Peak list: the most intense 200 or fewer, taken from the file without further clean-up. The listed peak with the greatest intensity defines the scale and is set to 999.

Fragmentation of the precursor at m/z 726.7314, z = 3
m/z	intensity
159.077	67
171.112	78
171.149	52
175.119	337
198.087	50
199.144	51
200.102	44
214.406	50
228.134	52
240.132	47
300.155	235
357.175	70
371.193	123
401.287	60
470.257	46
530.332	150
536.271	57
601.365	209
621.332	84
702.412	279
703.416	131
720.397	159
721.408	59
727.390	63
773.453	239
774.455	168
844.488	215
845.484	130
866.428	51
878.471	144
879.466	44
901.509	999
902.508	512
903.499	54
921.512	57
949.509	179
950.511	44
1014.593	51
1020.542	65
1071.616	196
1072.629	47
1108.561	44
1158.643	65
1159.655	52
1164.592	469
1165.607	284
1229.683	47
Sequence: TRTYVVTGAASGIGAATAELLR
Match probability: 0.99
Modifications: none; Calculated mass: 2177.1804 Da; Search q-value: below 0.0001; Neutral mass: 2177.172 Da
Identified fragments:
| m/z | ion |
|---|---|
| 159.077 | int TG |
| 171.112 | int GI |
| 171.149 | int VV-CO |
| 175.119 | y1 |
| 199.144 | int VV |
| 200.102 | int GAA |
| 228.134 | int GIG |
| 401.287 | y3 |
| 530.332 | y4 |
| 601.365 | y5 |
| 621.332 | b5 |
| 702.412 | y6 |
| 703.416 | y6 isotope |
| 720.397 | b6 |
| 773.453 | y7 |
| 774.455 | y7 isotope |
| 844.488 | y8 |
| 845.484 | y8 isotope |
| 878.471 | b8 |
| 879.466 | b8 isotope |
| 901.509 | y9 |
| 902.508 | y9 isotope |
| 921.512 | a9 |
| 949.509 | b9 |
| 950.511 | b9 isotope |
| 1014.593 | y10 |
| 1020.542 | b10 |
| 1071.616 | y11 |
| 1158.643 | y12 |
| 1159.655 | y12 isotope |
| 1164.592 | b12 |
| 1229.683 | y13 |

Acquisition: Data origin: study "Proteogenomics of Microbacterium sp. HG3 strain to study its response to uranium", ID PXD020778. The sample derives from Microbacterium sp. The protease here was trypsin. Instrument used: Q Exactive HF.